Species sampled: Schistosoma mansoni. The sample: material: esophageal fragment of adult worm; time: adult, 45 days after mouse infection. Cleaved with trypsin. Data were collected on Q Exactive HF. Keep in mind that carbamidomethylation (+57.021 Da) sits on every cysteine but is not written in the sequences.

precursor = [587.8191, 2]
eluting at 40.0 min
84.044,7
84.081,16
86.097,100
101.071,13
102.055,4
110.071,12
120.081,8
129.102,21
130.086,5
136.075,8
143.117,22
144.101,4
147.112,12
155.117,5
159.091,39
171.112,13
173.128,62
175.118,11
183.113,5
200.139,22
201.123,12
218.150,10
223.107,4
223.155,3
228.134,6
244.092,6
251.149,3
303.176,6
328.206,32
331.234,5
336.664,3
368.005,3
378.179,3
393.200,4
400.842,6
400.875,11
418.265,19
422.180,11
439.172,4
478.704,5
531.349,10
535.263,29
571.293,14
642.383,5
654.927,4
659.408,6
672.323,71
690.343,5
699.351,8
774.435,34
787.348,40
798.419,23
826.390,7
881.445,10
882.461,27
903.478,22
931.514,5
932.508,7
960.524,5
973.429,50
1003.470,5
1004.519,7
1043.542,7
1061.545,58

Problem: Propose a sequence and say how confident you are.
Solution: IGTEDQLSLAK
Match probability: 99%
Alternative assignments: none in contention

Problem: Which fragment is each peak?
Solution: 86.097 imm(L/I) | 1061.545 y10 | 774.435 y7 | 903.478 y8 | 143.117 a2 | 200.139 y2-H2O | 129.102 y1-H2O | 418.265 y4 | 84.081 imm(K-NH3) | 171.112 b2 | 101.071 imm(Q) | 201.123 y2-NH3 | 147.112 y1 | 218.150 y2 | 531.349 y5 | 826.390 b8-H2O | 84.044 imm(E-H2O) | 1004.519 y9 | 1043.542 y10-H2O | 659.408 y6 | 642.383 y6-NH3 | 331.234 y3 | 130.086 y1-NH3 | 102.055 imm(E)
Apparently also in the isolation window: TVWDHLCSR/2 at m/z 587.27, with 175.118 y1 | 422.180 y3 | 535.263 y4 | 672.323 y5 | 787.348 y6 | 973.429 y7